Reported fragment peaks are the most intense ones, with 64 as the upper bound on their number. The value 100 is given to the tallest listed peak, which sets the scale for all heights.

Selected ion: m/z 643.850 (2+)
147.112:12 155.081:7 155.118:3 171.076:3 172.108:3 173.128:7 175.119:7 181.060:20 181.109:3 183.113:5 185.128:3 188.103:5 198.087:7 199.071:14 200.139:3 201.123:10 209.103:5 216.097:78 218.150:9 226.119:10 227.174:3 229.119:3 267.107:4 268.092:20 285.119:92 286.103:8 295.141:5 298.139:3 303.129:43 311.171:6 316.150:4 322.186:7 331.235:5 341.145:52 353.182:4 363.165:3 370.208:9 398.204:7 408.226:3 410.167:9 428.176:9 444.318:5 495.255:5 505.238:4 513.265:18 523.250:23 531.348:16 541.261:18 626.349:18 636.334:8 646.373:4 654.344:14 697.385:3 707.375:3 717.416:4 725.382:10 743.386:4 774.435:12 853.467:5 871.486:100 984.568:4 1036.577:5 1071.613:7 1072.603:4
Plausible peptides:
1) SQSLPGADSLLAK (prob. 99%)
Mods: none
Molecular formula: C55H95N15O20
Calculated mass: 1285.6878 Da
Bonds covered: 11 of 12
Order not fixed by the main ion series: S1-Q2
Annotation: 147.112 = y1, 155.081 = internal PG, 185.128 = internal LA, 188.103 = a2, 198.087 = b2-H2O, 199.071 = b2-NH3, 200.139 = y2-H2O, 201.123 = y2-NH3, 216.097 = b2, 218.150 = y2, 226.119 = internal PGA, 227.174 = internal LL, 285.119 = b3-H2O, 286.103 = b3-NH3, 298.139 = internal DSL-H2O, 303.129 = b3, 316.150 = internal DSL, 331.235 = y3, 341.145 = internal PGAD, 398.204 = b4-H2O, 428.176 = internal PGADS, 444.318 = y4, 495.255 = b5-H2O, 513.265 = b5, 531.348 = y5, 541.261 = internal PGADSL, 646.373 = y6, 717.416 = y7, 774.435 = y8, 853.467 = y9-H2O, 871.486 = y9, 984.568 = y10, 1071.613 = y11

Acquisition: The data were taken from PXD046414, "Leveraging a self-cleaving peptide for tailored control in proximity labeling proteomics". The sample is from Homo sapiens. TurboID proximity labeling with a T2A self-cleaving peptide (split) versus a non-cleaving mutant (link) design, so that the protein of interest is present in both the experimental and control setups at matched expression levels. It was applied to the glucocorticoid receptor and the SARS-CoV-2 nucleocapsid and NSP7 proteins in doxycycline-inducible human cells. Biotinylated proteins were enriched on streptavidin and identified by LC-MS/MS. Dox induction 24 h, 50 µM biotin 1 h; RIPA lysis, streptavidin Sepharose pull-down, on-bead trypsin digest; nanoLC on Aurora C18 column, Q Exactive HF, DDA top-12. Protease used: trypsin. Instrument: Q Exactive HF. Fragment m/z values are singly charged equivalents where a charge could be assigned, and as recorded otherwise.